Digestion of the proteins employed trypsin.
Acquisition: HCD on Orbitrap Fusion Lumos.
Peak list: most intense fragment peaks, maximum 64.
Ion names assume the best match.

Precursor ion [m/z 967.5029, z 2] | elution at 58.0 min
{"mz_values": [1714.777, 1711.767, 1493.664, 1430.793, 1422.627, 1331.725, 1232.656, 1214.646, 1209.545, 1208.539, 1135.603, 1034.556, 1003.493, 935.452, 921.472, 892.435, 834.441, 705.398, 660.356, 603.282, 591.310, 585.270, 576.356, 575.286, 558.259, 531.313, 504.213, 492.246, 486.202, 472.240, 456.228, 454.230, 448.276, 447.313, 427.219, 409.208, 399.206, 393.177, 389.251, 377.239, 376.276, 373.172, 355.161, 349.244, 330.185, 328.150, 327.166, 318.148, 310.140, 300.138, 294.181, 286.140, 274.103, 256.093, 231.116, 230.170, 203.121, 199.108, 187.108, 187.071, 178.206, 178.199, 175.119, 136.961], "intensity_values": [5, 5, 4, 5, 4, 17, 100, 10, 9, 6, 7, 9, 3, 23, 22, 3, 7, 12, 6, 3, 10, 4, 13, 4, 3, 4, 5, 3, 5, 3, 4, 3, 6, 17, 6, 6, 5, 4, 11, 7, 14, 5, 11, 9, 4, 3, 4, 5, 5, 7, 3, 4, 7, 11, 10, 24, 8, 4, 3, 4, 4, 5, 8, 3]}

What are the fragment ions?
- 376.276: y1
- 447.313: y2
- 576.356: y3
- 705.398: y4
- 834.441: y5
- 921.472: y6
- 1034.556: y7
- 1135.603: y8
- 1232.656: y9
- 1331.725: y10
- 1430.793: y11
- 187.071: b2
- 274.103: b3
- 373.172: b4
- 504.213: b5
- 603.282: b6
- 1214.646: y9-H2O
- 256.093: b3-H2O
- 355.161: b4-H2O
- 486.202: b5-H2O
- 585.270: b6-H2O
- 575.286: a6
- 187.108: int. SV
- 199.108: int. PT
- 203.121: int. VM-CO
- 231.116: int. VM
- 300.138: int. SVM-H2O
- 318.148: int. SVM
- 330.185: int. VMV
- 230.170: cleaved tag

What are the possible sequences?
GESVMVVPTLSEEEAK[+229.1629]
Probability correct: 0.99
Other possibilities: none close

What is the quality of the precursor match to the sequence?
Computed m/z 967.5031, giving -0.2 ppm error.

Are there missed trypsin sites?
No missed cleavages.

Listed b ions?
b2, b3, b4, b5 and b6.

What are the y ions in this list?
y1, y2, y3, y4, y5, y6, y7, y8, y9, y10 and y11.